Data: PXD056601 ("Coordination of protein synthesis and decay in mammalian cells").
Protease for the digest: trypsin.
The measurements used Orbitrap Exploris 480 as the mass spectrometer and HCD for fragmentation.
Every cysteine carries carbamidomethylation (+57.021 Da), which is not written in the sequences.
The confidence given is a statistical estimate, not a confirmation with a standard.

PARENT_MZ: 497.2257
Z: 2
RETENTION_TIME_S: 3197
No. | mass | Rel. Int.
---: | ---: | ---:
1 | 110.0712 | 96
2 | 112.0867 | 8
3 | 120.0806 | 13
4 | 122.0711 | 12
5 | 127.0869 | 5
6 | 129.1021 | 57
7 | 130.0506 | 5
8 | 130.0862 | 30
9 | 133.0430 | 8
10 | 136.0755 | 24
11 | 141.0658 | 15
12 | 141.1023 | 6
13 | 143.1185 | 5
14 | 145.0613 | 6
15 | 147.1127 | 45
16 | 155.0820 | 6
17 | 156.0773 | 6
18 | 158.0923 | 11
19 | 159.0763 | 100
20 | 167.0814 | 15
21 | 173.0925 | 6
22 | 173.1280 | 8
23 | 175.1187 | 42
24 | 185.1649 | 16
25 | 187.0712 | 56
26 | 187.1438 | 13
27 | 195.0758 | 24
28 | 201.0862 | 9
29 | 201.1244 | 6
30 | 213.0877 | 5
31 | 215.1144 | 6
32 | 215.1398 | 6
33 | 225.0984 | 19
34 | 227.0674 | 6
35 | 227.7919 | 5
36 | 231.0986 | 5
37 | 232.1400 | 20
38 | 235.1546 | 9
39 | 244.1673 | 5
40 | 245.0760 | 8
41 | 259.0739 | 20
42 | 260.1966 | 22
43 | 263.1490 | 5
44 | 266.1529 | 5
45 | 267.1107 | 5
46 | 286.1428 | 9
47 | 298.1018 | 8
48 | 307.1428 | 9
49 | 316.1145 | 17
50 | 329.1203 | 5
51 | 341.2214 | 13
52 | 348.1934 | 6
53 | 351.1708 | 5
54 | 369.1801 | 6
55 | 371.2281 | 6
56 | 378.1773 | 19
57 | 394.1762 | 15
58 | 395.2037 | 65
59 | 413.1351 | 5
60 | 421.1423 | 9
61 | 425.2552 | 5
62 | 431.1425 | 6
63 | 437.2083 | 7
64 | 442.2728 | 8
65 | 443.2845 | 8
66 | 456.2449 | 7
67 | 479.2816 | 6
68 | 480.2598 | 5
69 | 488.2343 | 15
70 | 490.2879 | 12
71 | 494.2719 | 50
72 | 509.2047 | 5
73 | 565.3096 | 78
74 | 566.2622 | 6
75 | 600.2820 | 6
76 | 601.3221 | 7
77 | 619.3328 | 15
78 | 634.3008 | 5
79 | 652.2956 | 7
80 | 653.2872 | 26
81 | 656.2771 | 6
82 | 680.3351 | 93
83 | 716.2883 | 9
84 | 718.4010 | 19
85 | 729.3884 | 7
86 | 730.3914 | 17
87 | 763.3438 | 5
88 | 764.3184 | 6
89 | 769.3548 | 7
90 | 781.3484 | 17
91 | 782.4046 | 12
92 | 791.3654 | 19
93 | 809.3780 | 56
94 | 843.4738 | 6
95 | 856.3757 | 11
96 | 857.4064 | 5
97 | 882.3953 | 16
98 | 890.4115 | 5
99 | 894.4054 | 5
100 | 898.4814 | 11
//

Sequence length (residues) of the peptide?
8 residues.

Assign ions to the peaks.
- 110.07: imm(H)
- 129.10: y1-H2O
- 147.11: y1
- 130.09: y1-NH3
- 225.10: b2
- 394.18: y3
- 120.08: imm(F)
- 856.38: y7
- 307.14: y2
- 133.04: imm(C(cam))
- 769.35: y6
- 600.28: b5
- 656.28: y5
- 509.20: y4

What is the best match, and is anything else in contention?
HSLFDSCK, confident, 99%
Looks chimeric with: DAEDAVYGR, charge 2, m/z 498.22; its peaks: y1 175.12, b2 187.07, y2 232.14, b3 316.11, y3 395.20, b4 431.14, y4 494.27, y5 565.31, y6 680.34, y7 809.38